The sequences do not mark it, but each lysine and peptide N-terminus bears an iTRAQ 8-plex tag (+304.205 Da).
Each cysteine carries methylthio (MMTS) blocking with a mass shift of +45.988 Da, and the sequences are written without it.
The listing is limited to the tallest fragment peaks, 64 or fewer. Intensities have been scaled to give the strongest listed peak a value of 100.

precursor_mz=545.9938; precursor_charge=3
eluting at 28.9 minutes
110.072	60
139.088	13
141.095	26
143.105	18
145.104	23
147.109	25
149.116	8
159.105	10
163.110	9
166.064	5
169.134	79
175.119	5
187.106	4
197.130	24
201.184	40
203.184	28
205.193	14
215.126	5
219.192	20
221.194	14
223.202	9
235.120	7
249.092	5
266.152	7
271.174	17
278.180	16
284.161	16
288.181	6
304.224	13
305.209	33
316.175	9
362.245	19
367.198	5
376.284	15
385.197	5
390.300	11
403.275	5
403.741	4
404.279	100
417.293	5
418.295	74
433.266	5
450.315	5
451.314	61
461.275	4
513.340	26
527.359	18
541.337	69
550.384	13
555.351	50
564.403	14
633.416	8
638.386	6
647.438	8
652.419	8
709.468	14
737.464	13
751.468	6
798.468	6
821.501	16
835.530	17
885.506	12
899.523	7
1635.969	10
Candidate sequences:
  IHPVSTM[Oxidation]VK | likely
  VHPVSTM[Oxidation]IK | unlikely
Different peptides fit this precursor.
Observed mass: 1634.960 Da
Labelled peaks (best match): y(1) (451.314); y(2) (550.384); y(4) (798.468); y(5) (885.506); b(1) (418.295); b(2) (555.351); b(2)^2 (278.180); b(3) (652.419); b(4) (751.468); y(5)-CH4SO (821.501); b(6)-H2O^2 (461.275); a(1) (390.300); a(2) (527.359); p (1635.969); internal PVS (284.161); immonium H (110.072); intact tag (305.209)

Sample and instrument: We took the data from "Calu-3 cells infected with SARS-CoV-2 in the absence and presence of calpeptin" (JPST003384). The origin of the sample is Homo sapiens. Cleaved with trypsin. The peptides were measured on TripleTOF 5600.